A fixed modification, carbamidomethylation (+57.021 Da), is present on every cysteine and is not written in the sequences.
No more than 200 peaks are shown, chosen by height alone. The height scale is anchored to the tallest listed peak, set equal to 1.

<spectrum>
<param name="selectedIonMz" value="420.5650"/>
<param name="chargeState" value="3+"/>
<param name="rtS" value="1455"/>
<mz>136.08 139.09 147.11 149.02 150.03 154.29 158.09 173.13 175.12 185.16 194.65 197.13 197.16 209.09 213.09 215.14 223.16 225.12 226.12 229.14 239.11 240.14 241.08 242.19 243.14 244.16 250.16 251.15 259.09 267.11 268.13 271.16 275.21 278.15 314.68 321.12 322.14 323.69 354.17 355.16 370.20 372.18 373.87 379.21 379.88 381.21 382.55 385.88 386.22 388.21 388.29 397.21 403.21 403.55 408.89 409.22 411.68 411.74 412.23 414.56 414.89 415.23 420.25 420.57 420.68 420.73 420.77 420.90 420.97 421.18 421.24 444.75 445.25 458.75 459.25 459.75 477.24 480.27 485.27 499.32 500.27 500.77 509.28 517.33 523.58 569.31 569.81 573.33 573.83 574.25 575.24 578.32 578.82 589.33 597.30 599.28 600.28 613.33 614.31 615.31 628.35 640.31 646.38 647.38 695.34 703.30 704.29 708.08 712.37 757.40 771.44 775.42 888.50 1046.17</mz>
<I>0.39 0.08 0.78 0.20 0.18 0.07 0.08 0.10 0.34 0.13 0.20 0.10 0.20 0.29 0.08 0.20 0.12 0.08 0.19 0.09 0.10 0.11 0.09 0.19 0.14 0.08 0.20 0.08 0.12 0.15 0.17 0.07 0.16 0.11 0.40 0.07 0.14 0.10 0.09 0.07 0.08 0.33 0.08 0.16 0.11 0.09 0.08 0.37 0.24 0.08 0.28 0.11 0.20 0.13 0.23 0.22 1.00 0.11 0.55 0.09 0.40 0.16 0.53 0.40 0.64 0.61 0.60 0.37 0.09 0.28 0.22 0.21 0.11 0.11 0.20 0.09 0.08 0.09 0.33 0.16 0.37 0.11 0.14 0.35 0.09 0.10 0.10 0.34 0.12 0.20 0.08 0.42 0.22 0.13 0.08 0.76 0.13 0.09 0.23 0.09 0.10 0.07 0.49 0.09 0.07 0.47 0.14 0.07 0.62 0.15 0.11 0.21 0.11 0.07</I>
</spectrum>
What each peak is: 147.11: y1; 275.21: y2; 388.29: y3; 194.65: y3²⁺; 517.33: y4; 646.38: y5; 323.69: y5²⁺; 775.42: y6; 388.21: y6²⁺; 888.50: y7; 444.75: y7²⁺; 509.28: y8²⁺; 573.33: y9²⁺; 382.55: y9³⁺; 243.14: b2; 372.18: b3; 485.27: b4; 614.31: b5; 499.32: y4-H2O; 250.16: y4-H2O²⁺; 314.68: y5-H2O²⁺; 757.40: y6-H2O; 379.21: y6-H2O²⁺; 500.27: y8-H2O²⁺; 226.12: b2-NH3; 354.17: b3-H2O; 355.16: b3-NH3; 597.30: b5-NH3; 414.56: precursor-H2O³⁺; 414.89: precursor-NH3³⁺; 415.23: precursor-NH3³⁺ 13C; 500.77: y8-H2O²⁺ 13C; 573.83: y9²⁺ 13C; 615.31: b5 13C; 647.38: y5 13C
Possible peptides:
1. NKELEEELKK: 0.99
Precursor mass error: -2.9 ppm
Backbone bonds with an ion: 9 of 9
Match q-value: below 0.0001
Neutral mass: 1258.673 Da
Residues whose order the peaks leave open: none

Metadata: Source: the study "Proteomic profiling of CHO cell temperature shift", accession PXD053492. Taxon: Cricetulus griseus. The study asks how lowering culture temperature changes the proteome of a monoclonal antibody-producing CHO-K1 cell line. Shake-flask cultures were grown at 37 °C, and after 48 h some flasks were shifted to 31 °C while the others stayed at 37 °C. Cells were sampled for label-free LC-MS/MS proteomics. Sample conditions: strain: CHO-K1 (monoclonal antibody producing); material: cells; medium: SFM-II; treatment: temperature shift to 31 °C. The protease used was trypsin. Instrument used: Orbitrap Eclipse. Fragmentation used: HCD.